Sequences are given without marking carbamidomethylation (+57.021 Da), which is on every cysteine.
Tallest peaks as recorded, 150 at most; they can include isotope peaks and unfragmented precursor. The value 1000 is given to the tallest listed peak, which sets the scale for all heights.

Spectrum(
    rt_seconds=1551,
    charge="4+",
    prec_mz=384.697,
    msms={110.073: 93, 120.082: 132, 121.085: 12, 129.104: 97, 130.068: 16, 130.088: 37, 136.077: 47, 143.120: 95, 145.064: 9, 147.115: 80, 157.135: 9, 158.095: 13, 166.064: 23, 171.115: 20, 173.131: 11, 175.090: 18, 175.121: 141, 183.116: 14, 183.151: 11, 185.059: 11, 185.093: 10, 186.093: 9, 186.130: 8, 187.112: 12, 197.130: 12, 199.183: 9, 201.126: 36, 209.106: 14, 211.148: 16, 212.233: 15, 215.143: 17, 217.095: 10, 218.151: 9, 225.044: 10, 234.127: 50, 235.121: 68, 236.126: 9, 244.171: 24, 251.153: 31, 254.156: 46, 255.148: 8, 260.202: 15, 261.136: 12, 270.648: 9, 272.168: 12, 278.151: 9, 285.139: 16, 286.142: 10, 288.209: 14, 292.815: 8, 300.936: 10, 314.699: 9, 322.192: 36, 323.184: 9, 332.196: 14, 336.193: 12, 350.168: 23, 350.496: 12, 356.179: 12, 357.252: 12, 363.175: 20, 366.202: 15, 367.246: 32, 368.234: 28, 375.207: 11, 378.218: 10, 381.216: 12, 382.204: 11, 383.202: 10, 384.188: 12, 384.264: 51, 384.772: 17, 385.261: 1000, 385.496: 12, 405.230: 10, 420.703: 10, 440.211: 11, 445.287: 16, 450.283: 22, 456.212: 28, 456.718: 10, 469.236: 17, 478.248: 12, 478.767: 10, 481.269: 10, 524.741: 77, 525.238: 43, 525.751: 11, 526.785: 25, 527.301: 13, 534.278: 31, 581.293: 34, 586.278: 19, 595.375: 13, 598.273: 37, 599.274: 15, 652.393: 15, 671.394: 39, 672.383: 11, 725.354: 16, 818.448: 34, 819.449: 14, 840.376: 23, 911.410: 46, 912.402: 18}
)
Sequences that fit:
1. INFLHADCDKFR - 99%
Modified residues: only the fixed ones; Formula: C68H102N20O19S; Monoisotopic mass: 1534.7351 Da; Matched intensity: 22%; Protein: Endoplasmic reticulum resident protein 44 (ERP44, Q9BS26); Position in protein: 294-305; Observed mass: 1534.759 Da
Assignments:
* 175.121 = y1
* 322.192 = y2
* 450.283 = y3
* 725.354 = y5
* 363.175 = y5 2+
* 840.376 = y6
* 911.410 = y7
* 456.212 = y7 2+
* 524.741 = y8 2+
* 350.168 = y8 3+
* 581.293 = y9 2+
* 375.207 = b3
* 158.095 = y1-NH3
* 110.073 = immonium H
* 120.082 = immonium F
* 121.085 = immonium F isotope
* 456.718 = y7 2+ isotope
* 525.238 = y8 2+ isotope

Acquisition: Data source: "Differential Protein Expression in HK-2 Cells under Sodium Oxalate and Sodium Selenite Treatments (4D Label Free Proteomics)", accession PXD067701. Species sampled: Homo sapiens. Experimental condition: strain: HK-2; material: cells; treatment: sodium oxalate. The proteins underwent trypsin digestion. MS instrument: Q Exactive | fragmentation: HCD.